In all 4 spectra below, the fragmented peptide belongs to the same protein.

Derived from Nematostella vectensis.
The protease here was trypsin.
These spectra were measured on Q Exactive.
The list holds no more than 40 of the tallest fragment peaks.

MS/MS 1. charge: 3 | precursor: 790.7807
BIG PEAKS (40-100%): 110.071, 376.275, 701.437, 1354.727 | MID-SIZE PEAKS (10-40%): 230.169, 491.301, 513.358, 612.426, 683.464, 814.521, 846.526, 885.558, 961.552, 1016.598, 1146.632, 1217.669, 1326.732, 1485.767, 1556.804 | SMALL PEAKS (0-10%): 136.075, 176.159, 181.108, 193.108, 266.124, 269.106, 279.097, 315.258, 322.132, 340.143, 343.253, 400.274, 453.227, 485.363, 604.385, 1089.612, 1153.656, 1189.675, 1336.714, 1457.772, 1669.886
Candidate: (+229.16)-IGLVAYDQGAHMALPLDK(+229.16) (prob. 0.99)
Fragment ions: 110.071: immonium H, 701.437: y4+, 376.275: y1+, 1354.727: b11+, 230.169: intact tag, 1217.669: b10+, 1146.632: b9+, 961.552: b7+, 885.558: y6+, 683.464: b5+, 1556.804: b13+, 1326.732: a11+, 814.521: y5+, 612.426: b4+, 1485.767: b12+, 491.301: y2+, 846.526: b6+, 513.358: b3+, 1016.598: y7+, 136.075: immonium Y, 343.253: b1+, 269.106: HM internal, 340.143: AHM internal, 1189.675: a10+, 315.258: a1+, 1089.612: b8+, 1153.656: y8+, 604.385: y3+, 400.274: b2+, 453.227: HMAL internal, 1457.772: a12+, 1336.714: b11-H2O+, 1669.886: b14+, 485.363: a3+, 279.097: YD internal, 266.124: GAH internal

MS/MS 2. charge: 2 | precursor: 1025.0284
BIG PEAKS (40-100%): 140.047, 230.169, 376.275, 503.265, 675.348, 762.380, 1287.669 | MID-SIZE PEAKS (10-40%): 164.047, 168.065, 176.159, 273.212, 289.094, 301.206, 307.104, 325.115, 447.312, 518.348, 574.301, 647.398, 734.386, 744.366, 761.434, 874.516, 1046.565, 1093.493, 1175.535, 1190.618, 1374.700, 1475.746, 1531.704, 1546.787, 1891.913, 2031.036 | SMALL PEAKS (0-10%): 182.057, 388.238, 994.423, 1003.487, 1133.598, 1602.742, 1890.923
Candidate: (+229.16)-ASDATSPGSGDLNEAAK(+229.16) (prob. 0.99)
Fragment ions: 503.265: b3+, 230.169: intact tag, 1287.669: y11+, 762.380: b6+, 376.275: y1+, 675.348: b5+, 874.516: y6+, 518.348: y3+, 574.301: b4+, 447.312: y2+, 1175.535: b11+, 301.206: b1+, 1546.787: y14+, 1374.700: y12+, 761.434: y5+, 744.366: b6-H2O+, 1046.565: y8+, 1475.746: y13+, 734.386: a6+, 273.212: a1+, 1190.618: y10+, 1531.704: b14+, 388.238: b2+, 1602.742: b15+, 1133.598: y9+, 1003.487: b9+

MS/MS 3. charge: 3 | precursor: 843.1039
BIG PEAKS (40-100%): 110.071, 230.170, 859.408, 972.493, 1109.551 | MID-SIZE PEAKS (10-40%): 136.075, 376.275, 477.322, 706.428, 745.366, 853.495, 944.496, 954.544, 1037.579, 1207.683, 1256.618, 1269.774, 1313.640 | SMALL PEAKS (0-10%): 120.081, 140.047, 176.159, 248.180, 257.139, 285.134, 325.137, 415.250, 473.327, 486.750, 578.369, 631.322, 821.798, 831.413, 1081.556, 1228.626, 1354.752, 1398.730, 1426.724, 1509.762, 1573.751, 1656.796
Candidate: (+229.16)-ANSENNIHFGLM(+15.99)TFAGTTK(+229.16) (prob. 0.99)
Fragment ions: 110.071: immonium H, 859.408: b6+, 972.493: b7+, 230.170: intact tag, 1109.551: b8+, 1313.640: b10+, 706.428: y5+, 376.275: y1+, 853.495: y6+, 1207.683: y10-CH4SO+, 745.366: b5+, 954.544: y7+, 1037.579: y8-CH4SO+, 944.496: a7+, 477.322: y2+, 1256.618: b9+, 1426.724: b11+, 631.322: b4+, 1398.730: a11+, 1354.752: y11-CH4SO+, 285.134: HF internal, 578.369: y3+, 120.081: immonium F, 1081.556: a8+, 831.413: a6+, 257.139: HF-CO internal, 1656.796: b13-H2O+, 1509.762: b12-CH4SO+, 1228.626: a9+, 415.250: b2+, 1573.751: b12+

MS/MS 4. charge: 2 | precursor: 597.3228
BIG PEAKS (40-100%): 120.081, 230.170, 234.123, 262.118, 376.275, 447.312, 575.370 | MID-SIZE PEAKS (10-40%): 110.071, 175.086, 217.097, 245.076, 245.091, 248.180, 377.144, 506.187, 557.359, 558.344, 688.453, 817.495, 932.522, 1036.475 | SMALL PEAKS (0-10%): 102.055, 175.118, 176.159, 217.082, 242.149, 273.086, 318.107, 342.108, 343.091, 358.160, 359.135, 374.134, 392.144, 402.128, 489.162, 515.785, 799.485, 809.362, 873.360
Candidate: NFDELQAK(+229.16) (prob. 0.99)
Fragment ions: 447.312: y2+, 234.123: a2+, 575.370: y3+, 376.275: y1+, 230.170: intact tag, 120.081: immonium F, 262.118: b2+, 688.453: y4+, 558.344: y3-NH3+, 377.144: b3+, 932.522: y6+, 245.076: DE internal, 245.091: b2-NH3+, 817.495: y5+, 557.359: y3-H2O+, 506.187: b4+, 358.160: DEL internal, 392.144: FDE internal, 359.135: b3-H2O+, 799.485: y5-H2O+, 242.149: LQ internal, 374.134: FDE-H2O internal, 217.082: DE-CO internal, 489.162: b4-NH3+, 102.055: immonium E

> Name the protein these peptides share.
Uncharacterized protein (NEMVEDRAFT_v1g207295, A7S5X4).

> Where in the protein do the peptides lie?
NFDELQAK (253-260), IGLVAYDQGAHMALPLDK (315-332), ANSENNIHFGLMTFAGTTK (545-563), ASDATSPGSGDLNEAAK (625-641).

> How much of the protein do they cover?
62 of 982 amino acid residues (6%).